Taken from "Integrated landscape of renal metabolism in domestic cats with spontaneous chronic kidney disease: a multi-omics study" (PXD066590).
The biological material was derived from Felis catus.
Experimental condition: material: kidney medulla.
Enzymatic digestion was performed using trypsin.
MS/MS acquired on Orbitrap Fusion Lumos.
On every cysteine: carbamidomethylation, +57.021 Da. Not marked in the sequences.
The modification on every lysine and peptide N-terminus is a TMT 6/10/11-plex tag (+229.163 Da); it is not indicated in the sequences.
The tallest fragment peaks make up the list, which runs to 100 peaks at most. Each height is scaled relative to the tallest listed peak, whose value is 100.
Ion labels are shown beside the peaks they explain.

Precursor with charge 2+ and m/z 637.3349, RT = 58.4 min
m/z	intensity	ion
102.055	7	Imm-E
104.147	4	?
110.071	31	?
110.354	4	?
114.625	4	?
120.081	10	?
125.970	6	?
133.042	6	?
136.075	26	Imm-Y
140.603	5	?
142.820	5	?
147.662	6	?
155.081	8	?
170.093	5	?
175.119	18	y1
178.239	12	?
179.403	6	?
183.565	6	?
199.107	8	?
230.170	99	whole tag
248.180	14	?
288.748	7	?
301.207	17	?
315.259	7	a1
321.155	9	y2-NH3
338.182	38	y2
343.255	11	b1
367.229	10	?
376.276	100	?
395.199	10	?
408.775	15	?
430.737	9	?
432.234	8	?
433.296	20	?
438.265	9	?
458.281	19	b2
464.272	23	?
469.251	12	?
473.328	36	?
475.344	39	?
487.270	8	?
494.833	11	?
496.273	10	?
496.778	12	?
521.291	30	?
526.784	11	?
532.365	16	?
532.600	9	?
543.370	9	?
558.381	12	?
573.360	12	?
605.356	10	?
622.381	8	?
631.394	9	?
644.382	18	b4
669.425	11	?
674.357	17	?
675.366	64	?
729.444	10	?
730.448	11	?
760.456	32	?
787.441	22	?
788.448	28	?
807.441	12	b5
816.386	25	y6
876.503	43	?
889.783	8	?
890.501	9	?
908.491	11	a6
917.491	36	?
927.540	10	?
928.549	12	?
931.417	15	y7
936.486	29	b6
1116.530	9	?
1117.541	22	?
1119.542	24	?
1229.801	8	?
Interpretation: IDVSYEYR
P(correct): 0.99
Mods: only the fixed ones
Theoretical neutral mass: 1272.6553 Da
Precursor error: -0.0 ppm
Cleavages seen: 6 of 7
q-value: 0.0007
Protein: Raftlin, lipid raft linker 1 (RFTN1, A0ABI7YLI6)
Another precursor seems to contribute: AYGPGIEPTGNM[Oxidation]VK [z=3] - 376.28 y1; 464.27 b2; 475.34 y2; 521.29 b3; 622.38 y3; 675.37 b5; 788.45 b6; 917.49 b7